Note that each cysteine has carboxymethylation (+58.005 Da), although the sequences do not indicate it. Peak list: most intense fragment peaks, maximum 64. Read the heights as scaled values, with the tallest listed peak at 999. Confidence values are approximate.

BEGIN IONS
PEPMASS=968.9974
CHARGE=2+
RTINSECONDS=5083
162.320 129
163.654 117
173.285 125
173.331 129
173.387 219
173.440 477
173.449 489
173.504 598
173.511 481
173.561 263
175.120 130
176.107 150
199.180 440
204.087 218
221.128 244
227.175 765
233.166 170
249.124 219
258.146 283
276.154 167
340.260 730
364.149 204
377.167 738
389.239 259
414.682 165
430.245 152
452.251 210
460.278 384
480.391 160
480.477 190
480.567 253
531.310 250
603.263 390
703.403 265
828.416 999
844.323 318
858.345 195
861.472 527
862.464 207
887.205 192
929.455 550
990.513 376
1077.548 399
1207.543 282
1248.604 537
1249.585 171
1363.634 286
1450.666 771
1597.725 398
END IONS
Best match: LLLFSDGNSQ[Deamidated]GTTAAAIEK
ID confidence: confident
PTMs: deamidation on Q10 | Theoretical neutral mass: 1935.9789 Da | Precursor error: +0.7 ppm | Bond coverage: 13 of 18 | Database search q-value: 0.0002 | Order not shown by the fragments: G7-N8, G11-T12, T13-A14, E18-K19
Fragment matches: 199.180: a2, 227.175: b2, 258.146: y2-H2O, 276.154: y2, 340.260: b3, 389.239: y3, 460.278: y4, 531.310: y5, 703.403: y7, 861.472: y9, 990.513: y10, 1077.548: y11, 1248.604: y13, 1363.634: y14, 1450.666: y15, 1597.725: y16

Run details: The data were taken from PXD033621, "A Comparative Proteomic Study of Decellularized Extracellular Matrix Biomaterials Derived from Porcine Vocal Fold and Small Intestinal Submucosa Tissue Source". The origin of the sample is Sus scrofa. Sample conditions: material: small intestinal submucosa; treatment: decellularized (commercial). Digestion was done with trypsin. Mass spectrometer: Orbitrap Fusion.